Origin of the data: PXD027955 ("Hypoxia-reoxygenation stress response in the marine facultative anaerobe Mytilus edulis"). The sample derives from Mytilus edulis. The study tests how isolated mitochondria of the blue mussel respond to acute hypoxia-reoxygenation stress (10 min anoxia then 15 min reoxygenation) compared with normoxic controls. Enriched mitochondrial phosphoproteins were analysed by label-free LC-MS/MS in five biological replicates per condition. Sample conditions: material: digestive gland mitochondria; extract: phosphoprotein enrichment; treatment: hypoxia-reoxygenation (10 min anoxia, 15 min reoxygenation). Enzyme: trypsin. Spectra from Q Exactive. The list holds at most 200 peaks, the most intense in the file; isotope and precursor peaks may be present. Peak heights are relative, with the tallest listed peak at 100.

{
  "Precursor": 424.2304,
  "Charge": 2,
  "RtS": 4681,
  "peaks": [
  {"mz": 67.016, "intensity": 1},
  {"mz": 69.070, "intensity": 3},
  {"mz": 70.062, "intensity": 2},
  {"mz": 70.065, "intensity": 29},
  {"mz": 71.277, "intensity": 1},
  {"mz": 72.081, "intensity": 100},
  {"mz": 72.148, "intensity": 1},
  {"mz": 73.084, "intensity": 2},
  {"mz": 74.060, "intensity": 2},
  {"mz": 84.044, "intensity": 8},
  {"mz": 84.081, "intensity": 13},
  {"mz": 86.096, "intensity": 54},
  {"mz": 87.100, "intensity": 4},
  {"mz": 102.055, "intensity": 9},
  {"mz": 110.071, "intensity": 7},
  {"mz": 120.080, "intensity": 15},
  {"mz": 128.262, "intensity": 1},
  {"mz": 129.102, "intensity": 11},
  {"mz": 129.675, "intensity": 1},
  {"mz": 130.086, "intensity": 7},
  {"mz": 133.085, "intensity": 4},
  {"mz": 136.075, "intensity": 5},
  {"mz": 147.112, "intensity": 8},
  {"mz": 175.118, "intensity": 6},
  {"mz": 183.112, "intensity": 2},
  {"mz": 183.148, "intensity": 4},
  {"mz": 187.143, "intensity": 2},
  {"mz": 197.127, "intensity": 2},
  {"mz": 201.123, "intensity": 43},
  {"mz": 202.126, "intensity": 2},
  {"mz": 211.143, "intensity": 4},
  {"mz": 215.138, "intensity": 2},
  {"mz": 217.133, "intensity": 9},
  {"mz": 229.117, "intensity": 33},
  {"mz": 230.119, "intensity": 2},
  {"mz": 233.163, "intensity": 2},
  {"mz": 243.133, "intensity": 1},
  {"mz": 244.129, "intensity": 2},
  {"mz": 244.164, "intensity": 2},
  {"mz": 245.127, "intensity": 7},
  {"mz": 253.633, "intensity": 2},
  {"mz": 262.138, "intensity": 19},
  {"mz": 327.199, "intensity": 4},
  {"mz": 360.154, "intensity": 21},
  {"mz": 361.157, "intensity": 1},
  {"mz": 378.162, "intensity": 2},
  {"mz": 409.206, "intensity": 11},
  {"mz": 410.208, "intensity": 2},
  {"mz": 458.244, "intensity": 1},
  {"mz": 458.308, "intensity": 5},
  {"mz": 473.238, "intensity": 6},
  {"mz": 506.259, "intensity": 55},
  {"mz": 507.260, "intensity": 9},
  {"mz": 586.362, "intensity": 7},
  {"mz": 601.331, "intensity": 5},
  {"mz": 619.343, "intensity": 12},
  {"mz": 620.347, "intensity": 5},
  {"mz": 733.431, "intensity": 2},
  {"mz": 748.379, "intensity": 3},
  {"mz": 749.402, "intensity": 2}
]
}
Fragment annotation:
  147.112 y1 +K
  262.138 y2 +D
  409.206 y3 +F
  506.259 y4 +P
  253.633 y4(2+)
  619.343 y5 +L
  748.379 y6 +E
  229.117 b2 +VE
  129.102 y1-18
  130.086 y1-17
  244.129 y2-18
  601.331 y5-18
  201.123 a2
  183.148 internal LP-28
  211.143 internal LP
  215.138 internal EL-28
  217.133 internal PF-28
  243.133 internal EL
  245.127 internal PF
  360.154 internal PFD
  473.238 internal LPFD
  70.065 imm P
  72.081 imm V
  84.044 imm E-18
  84.081 imm K-17
  86.096 imm L/I
  102.055 imm E
  120.080 imm F
  73.084 imm V isotope
  87.100 imm L/I isotope
  202.126 a2 isotope
  230.119 b2 isotope
  361.157 internal PFD isotope
  410.208 y3 isotope
  507.260 y4 isotope
  620.347 y5 isotope
Proposed sequence: VELPFDK, probability 99%
Mods: none | Chemical formula: C40H62N8O12 | Calculated monoisotopic mass: 846.4487 Da | Precursor error: -2.9 ppm | Matched intensity: 89% | Bonds covered: 6 of 6 | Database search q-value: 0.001 | Observed mass: 846.446 Da